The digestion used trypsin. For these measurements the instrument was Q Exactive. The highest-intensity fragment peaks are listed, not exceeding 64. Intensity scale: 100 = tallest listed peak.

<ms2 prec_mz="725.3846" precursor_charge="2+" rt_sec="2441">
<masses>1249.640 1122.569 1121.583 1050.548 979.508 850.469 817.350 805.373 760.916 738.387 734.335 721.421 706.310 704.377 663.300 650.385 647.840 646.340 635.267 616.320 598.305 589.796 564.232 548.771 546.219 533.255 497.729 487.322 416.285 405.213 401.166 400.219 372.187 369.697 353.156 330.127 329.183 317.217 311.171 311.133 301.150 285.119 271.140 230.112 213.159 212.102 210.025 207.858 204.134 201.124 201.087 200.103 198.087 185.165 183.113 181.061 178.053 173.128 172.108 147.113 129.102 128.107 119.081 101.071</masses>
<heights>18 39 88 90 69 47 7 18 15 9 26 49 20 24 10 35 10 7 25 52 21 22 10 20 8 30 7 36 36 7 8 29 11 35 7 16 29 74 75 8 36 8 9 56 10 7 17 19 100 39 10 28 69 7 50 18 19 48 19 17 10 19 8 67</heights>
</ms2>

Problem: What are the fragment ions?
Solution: 147.11 y1 +K | 204.13 y2 +G | 317.22 y3 +I | 416.29 y4 +V | 487.32 y5 +A | 650.39 y6 +Y | 721.42 y7 +A | 850.47 y8 +E | 979.51 y9 +E | 1050.55 y10 +A | 1121.58 y11 +A | 1249.64 y12 +Q | 201.12 b2 +VT | 329.18 b3 +Q | 400.22 b4 +A | 129.10 y1-H2O | 616.32 y12-H2O²⁺ | 183.11 b2-H2O | 311.17 b3-H2O | 173.13 a2 | 172.11 internal-QA-CO | 185.17 internal-VI-CO | 200.10 internal-QA | 201.09 internal-AE | 212.10 internal-TQ-H2O | 213.16 internal-VI | 230.11 internal-TQ | 271.14 internal-QAA | 301.15 internal-TQA | 330.13 internal-AEE | 372.19 internal-TQAA | 401.17 internal-AAEE | 405.21 internal-AYAV | 101.07 imm. Q

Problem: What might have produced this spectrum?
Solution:
1. VTQAAEEAYAVIGK [confident]

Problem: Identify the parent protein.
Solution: DNA polymerase I (polA, A0A9R0P256), residues 547 to 560.

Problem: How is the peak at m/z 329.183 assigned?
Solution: That peak, m/z 329.183, is b3: the first 3 residues (VTQ), charge 1+.